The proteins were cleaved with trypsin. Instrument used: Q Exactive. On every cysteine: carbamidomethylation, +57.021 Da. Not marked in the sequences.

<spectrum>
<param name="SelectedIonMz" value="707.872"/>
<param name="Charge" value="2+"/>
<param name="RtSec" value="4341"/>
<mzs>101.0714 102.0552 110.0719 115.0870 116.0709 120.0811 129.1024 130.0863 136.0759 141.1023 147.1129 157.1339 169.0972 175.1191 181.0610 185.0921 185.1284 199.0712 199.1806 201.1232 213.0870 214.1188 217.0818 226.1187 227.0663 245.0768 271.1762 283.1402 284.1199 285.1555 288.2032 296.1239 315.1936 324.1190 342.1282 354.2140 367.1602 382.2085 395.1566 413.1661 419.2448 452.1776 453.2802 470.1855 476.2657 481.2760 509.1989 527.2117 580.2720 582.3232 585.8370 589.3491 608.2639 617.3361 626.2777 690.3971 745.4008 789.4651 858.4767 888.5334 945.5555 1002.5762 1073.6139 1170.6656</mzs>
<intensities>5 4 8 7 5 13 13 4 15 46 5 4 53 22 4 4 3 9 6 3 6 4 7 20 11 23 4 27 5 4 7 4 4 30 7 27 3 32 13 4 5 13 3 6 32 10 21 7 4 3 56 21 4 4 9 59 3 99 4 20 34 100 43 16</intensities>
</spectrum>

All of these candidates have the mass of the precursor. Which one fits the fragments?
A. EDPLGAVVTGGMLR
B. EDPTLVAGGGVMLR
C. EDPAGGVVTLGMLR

Option C, EDPAGGVVTLGMLR.

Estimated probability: 99%
Interpreted peaks: y10 at 1002.5762 | y7 at 789.4651 | y6 at 690.3971 | y12(2+) at 585.8370 | int PA at 169.0972 | int PA-CO at 141.1023 | y11 at 1073.6139 | y9 at 945.5555 | y4 at 476.2657 | int PAGGV at 382.2085 | b3-H2O at 324.1190 | int PAGG at 283.1402 | b2 at 245.0768 | y1 at 175.1191 | b6-H2O at 509.1989 | y5 at 589.3491 | y8 at 888.5334 | int PAG at 226.1187 | y12 at 1170.6656 | b4-H2O at 395.1566 | b5-H2O at 452.1776 | b2-H2O at 227.0663 | int PAGGVV at 481.2760 | b7 at 626.2777 | b6 at 527.2117 | y2 at 288.2032 | b3 at 342.1282 | a2 at 217.0818 | b5 at 470.1855 | int DP at 213.0870 | y3 at 419.2448 | b7-H2O at 608.2639 | int AGGV at 285.1555 | int GGV at 214.1188 | a1 at 102.0552 | b4 at 413.1661 | int DP-CO at 185.0921 | y2-NH3 at 271.1762 | int VT at 201.1232